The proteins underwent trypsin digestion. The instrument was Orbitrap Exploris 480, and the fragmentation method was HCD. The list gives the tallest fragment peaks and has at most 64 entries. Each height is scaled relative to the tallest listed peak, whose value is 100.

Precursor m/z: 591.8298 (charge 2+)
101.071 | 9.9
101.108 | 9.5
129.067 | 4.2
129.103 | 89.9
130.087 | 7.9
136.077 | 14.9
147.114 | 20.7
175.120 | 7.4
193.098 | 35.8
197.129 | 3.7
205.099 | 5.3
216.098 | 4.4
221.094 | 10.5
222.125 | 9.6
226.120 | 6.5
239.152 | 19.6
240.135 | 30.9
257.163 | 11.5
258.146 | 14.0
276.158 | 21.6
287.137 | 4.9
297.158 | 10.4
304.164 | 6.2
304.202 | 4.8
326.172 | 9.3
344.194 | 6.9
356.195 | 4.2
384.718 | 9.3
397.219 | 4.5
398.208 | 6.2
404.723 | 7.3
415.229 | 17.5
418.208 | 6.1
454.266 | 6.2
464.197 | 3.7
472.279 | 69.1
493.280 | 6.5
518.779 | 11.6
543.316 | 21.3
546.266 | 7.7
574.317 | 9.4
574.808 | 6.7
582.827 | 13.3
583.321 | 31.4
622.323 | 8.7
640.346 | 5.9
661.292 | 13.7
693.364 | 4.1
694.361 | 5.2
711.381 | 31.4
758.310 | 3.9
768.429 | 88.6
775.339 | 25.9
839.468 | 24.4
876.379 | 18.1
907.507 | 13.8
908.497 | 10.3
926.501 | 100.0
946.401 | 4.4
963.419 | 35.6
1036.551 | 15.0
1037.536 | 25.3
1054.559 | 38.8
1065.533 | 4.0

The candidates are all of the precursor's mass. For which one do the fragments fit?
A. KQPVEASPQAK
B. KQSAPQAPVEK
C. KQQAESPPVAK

B fits best.

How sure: confident
Interpreted peaks:
* 101.071 = immonium Q
* 101.108 = a1
* 129.103 = y1-H2O
* 130.087 = y1-NH3
* 147.114 = y1
* 197.129 = internal PV
* 216.098 = internal QS
* 226.120 = internal PQ
* 239.152 = b2-H2O
* 240.135 = b2-NH3
* 257.163 = b2
* 258.146 = y2-H2O
* 276.158 = y2
* 287.137 = internal QSA
* 297.158 = internal APQ
* 326.172 = internal PVE
* 344.194 = b3
* 356.195 = b7++
* 384.718 = y7++
* 397.219 = b4-H2O
* 398.208 = b4-NH3
* 404.723 = b8++
* 415.229 = b4
* 454.266 = y4-H2O
* 472.279 = y4
* 493.280 = internal PQAPV
* 518.779 = b10++
* 543.316 = y5
* 582.827 = precursor-H2O++
* 583.321 = precursor-NH3++
* 622.323 = internal PQAPVE
* 640.346 = b6
* 694.361 = b7-NH3
* 711.381 = b7
* 768.429 = y7
* 839.468 = y8
* 907.507 = b9
* 908.497 = y9-H2O
* 926.501 = y9
* 1036.551 = b10
* 1037.536 = y10-NH3
* 1054.559 = y10
Probably mixed in: GYSTNDQNER/2 at m/z 592.25, with y1 175.120, b2 221.094, y2 304.164, y3 418.208, y4 546.266, y5 661.292, y6 775.339, y8 963.419